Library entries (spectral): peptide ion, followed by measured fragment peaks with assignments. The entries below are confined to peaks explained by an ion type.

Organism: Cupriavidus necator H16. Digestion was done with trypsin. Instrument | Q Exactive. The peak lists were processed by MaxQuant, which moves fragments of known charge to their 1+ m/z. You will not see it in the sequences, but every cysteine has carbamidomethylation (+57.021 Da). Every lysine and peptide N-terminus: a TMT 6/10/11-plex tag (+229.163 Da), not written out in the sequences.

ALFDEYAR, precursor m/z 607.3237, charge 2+
[230.172,999] [cleaved tag]|[175.120,553] [y1]|[136.077,529] [immonium Y]|[676.390,441] [b4]
[538.265,370] [y4]|[805.432,353] [b5]|[120.082,294] [immonium F]|[301.209,275] [b1]
[409.222,169] [y3]|[158.094,159] [y1-NH3]|[414.294,159] [b2]|[273.214,148] [a1]
[968.495,133] [b6]|[229.131,119] [y2-NH3]|[940.498,109] [a6]|[658.376,98] [b4-H2O]
[913.444,90] [y7]|[102.056,88] [immonium E]|[112.088,82] [immonium R-NH3]|[800.359,76] [y6]
[561.363,73] [b3]|[1039.531,67] [b7]|[777.438,61] [a5]|[261.125,50] [y4-NH3 2+]
[246.157,43] [y2]|[392.195,36] [y3-NH3]|[386.298,34] [a2]|[653.291,32] [y5]
[157.109,32] [y1-H2O]
How sure: very strong